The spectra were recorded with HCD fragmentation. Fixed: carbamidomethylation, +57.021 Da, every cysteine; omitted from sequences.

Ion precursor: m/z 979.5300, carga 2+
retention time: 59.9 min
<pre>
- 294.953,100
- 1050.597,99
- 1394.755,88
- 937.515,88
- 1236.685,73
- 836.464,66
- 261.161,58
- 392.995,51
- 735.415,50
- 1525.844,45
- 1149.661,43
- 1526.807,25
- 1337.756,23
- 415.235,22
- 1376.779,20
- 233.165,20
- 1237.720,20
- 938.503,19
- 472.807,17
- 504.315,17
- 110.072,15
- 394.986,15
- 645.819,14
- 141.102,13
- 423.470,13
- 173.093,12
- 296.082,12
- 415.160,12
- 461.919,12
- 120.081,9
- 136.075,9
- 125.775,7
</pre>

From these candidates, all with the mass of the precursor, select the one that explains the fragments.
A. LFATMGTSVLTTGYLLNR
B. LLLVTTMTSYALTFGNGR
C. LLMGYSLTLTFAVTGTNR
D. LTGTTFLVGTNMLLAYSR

Which one? A, LFATMGTSVLTTGYLLNR.

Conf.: 0.99
Annotation:
  735.415 y6
  836.464 y7
  937.515 y8
  1050.597 y9
  1149.661 y10
  1236.685 y11
  1337.756 y12
  1394.755 y13
  261.161 b2
  1376.779 y13-H2O
  415.235 b4-H2O
  233.165 a2
  173.093 int. AT
  120.081 F immonium
  136.075 Y immonium